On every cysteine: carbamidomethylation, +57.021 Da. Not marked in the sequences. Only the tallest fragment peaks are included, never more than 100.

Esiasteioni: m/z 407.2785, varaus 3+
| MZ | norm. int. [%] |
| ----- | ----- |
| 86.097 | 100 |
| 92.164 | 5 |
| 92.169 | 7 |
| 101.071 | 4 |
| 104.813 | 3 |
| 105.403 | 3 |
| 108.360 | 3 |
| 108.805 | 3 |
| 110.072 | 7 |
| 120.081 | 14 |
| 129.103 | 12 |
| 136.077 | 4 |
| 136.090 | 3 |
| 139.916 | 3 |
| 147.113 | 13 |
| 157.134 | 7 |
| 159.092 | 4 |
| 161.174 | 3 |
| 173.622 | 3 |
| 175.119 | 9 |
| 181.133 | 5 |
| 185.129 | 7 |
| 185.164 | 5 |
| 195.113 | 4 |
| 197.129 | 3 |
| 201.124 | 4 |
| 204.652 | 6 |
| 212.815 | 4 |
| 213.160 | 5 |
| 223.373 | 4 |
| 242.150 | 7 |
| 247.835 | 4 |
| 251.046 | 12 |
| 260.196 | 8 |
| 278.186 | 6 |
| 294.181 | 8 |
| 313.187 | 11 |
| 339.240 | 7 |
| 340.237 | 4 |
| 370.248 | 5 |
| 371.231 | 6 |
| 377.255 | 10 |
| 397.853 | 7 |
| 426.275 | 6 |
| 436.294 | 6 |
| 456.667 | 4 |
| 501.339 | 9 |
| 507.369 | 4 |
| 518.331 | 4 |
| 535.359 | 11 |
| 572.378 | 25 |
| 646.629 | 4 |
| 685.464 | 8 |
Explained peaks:
  147.11 y1 +K
  260.20 y2 +L
  501.34 y4 +IQ
  572.38 y5 +A
  685.46 y6 +L
  339.24 b3 +KLP
  436.29 b4 +P
  535.36 b5 +V
  129.10 y1-H2O
  370.25 y3-H2O
  371.23 y3-NH3
  518.33 b5-NH3
  507.37 a5
  157.13 int(LA-CO)
  185.13 int(LA)
  185.16 int(VL-CO)
  195.11 int(PP)
  197.13 int(PV)
  213.16 int(VL)
  242.15 int(IQ)
  294.18 int(PPV)
  313.19 int(AIQ)
  426.28 int(LAIQ)
  86.10 L/I immonium
  101.07 Q immonium
Best candidate: KLPPVLAIQLK
Estimated confidence: very strong, 99%
Theoretical neutral mass: 1218.8064 Da
Cleavages seen: 7 of 10
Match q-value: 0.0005
From protein: Ubiquitin carboxyl-terminal hydrolase 9X (Usp9x, P70398)
Position in protein: 1788-1798
Organism: Mus musculus
Measured neutral mass: 1218.814 Da
Stretches of unproven order: K1-P3, I8-Q9

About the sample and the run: The origin of the sample is Mus musculus. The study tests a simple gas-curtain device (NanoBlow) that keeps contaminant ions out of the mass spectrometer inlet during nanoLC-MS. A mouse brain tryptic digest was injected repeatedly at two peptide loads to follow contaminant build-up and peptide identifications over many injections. Enzyme used for proteolysis: trypsin. Fragment spectra were generated by HCD and measured on Q Exactive.